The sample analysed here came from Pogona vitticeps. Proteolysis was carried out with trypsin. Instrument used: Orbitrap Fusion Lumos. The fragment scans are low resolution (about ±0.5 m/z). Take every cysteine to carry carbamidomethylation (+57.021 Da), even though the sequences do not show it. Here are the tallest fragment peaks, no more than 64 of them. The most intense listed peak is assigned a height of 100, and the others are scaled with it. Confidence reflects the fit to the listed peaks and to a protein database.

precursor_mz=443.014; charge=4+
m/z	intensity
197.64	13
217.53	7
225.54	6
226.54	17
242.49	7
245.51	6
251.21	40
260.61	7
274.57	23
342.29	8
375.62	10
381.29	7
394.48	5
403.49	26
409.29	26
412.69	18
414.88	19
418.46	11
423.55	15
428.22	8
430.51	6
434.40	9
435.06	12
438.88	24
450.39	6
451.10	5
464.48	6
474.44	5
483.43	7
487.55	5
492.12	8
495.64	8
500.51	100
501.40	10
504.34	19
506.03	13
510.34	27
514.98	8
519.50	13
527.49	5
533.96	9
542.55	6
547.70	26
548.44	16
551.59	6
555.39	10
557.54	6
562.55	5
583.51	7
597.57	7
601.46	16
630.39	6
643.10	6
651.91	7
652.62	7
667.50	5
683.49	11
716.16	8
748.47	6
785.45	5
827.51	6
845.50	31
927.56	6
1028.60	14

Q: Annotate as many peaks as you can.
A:
y2 274.57
y3 403.49
y4 500.51
y5 601.46
y7 845.50
y7++ 423.55
y8++ 487.55
y12++ 716.16
y13+++ 510.34
b2 242.49
b6 683.49
b6++ 342.29
y4-NH3 483.43
y5-H2O 583.51
b5-NH3 551.59
parent-H2O++++ 438.88
y4 iso1 501.40

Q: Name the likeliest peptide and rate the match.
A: KIPKTDLKPFTPEVR
ID confidence: 99%

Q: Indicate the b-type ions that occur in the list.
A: b2 and b6.

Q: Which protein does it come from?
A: Microtubule-associated protein 1A isoform X1 (MAP1A, A0ABM5EWX5), residues 669 to 683.